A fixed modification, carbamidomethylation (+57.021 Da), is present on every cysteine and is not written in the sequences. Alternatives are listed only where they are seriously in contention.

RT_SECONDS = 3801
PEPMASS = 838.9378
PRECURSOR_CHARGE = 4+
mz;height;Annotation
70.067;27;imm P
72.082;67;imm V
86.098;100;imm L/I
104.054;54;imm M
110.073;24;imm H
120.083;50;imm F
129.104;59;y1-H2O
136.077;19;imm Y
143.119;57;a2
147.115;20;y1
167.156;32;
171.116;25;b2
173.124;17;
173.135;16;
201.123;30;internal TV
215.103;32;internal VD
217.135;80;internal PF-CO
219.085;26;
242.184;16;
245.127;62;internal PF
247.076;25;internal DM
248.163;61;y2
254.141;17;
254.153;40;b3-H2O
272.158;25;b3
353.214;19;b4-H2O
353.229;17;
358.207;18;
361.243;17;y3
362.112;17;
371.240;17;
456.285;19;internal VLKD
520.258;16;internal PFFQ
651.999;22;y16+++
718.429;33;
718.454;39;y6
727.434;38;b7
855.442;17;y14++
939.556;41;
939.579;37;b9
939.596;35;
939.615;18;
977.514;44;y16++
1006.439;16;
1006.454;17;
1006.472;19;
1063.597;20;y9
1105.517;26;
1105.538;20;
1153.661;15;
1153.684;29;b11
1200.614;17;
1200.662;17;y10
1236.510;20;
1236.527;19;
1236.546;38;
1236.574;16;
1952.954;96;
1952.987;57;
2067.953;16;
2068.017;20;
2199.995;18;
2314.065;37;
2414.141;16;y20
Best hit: GLTVLKDLVVDMDPFFQAYHDVMPFLITK (90%)
PTMs: none
Molecular formula: C158H242N34O42S2
Monoisotopic mass: 3351.7287 Da
Error: -2.0 ppm
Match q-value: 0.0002
Neutral mass: 3351.722 Da

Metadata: The sample originates from Streptomyces globisporus. Conditions of this sample: material: mycelium; setting: rhizosphere isolate of wild medicinal plants; medium: ISP-4 broth; time: 3 days growth; extract: intracellular proteins, tryptic digest. Protease: trypsin. What were the spectra measured on? TripleTOF 5600.